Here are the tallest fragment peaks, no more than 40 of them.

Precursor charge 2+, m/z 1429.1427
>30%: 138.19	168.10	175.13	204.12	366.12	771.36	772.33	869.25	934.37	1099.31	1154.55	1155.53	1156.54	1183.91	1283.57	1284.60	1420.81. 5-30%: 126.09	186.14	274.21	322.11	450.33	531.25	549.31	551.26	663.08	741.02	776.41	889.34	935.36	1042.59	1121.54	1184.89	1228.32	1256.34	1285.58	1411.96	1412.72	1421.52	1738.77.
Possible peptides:
1) LCMGSGLNLCEPNNKEGYYGYTGAFR, probability 99%
PTMs: none
Molecular formula: C124H185N33O39S3
Precursor error: +1.4 ppm
Bond coverage: 13 of 25
Measured neutral mass: 2856.271 Da
Order taken from the database: L1-S5, L7-N8, C10-E11, P12-K15, G17-Y18, G20-Y21, G23-A24
Interpreted peaks:
| m/z | ion |
|---|---|
| 175.13 | y1+ |
| 322.11 | y2+ |
| 450.33 | y4+ |
| 551.26 | y5+ |
| 771.36 | y7+ |
| 934.37 | y8+ |
| 1154.55 | y10+ |
| 1283.57 | y11+ |
| 869.25 | y15++ |
| 1155.53 | y20++ |
| 1183.91 | y21++ |
| 549.31 | b6+ |
| 776.41 | b8+ |
| 889.34 | b9+ |
| 1121.54 | b11+ |
| 531.25 | b6-H2O+ |
| 772.33 | y7+ M+1 |
| 935.36 | y8+ M+1 |

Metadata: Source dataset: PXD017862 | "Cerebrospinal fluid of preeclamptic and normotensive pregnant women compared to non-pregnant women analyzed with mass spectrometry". The biological material was derived from Homo sapiens. The study asks whether pregnancy-related proteins in cerebrospinal fluid are associated with preeclampsia. CSF collected at spinal anesthesia from preeclamptic women, normotensive pregnant women and non-pregnant women was compared by label-free proteomics. CSF (1 mL) taken before anesthetic administration, centrifuged within one hour, stored at -80 °C; label-free LC-MS/MS on an Orbitrap Fusion Lumos. The sample: material: cerebrospinal fluid. The peptides come from proteins digested with trypsin. Data were collected with HCD fragmentation on Orbitrap Fusion Lumos. Expect fragment mass errors of up to 0.5 m/z.